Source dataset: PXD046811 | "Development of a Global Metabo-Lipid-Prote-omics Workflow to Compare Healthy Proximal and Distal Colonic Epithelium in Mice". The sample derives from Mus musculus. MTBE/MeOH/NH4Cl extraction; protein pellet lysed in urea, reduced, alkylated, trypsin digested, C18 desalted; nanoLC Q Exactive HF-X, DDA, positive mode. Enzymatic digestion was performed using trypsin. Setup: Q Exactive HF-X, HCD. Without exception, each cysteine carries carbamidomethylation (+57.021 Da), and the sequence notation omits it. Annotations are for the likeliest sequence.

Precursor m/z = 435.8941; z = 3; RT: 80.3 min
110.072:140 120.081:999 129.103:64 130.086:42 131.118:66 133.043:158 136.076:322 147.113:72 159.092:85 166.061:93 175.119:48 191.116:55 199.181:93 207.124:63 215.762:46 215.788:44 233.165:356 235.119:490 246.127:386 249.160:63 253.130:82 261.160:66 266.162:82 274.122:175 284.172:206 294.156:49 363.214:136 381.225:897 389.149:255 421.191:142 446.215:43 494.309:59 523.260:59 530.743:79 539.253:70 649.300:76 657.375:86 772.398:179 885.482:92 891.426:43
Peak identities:
y1 +K	147.11
y2 +H	284.17
y3 +P	381.23
y3++	191.12
y4 +I	494.31
y5 +Y	657.38
y6 +D	772.40
y7 +L	885.48
y8++ +C	523.26
b2 +FL	261.16
b3 +C	421.19
b5 +LD	649.30
y1-H2O	129.10
y1-NH3	130.09
y2-H2O	266.16
y3-H2O	363.21
a2	233.17
int(PH-CO)	207.12
int(PH)	235.12
int(LC-CO)	246.13
int(LC)	274.12
int(CLD)	389.15
immonium H	110.07
immonium F	120.08
immonium C(cam)	133.04
immonium Y	136.08
Sequence: FLCLDYIPHK, very high, 99%
Modified residues: only the fixed ones; Chemical formula: C62H92N14O15S; Theoretical neutral mass: 1304.6587 Da; Explained intensity: 86%; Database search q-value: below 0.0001; Protein's organism: Mus musculus; Measured neutral mass: 1304.660 Da; Residues whose order the peaks leave open: F1-L2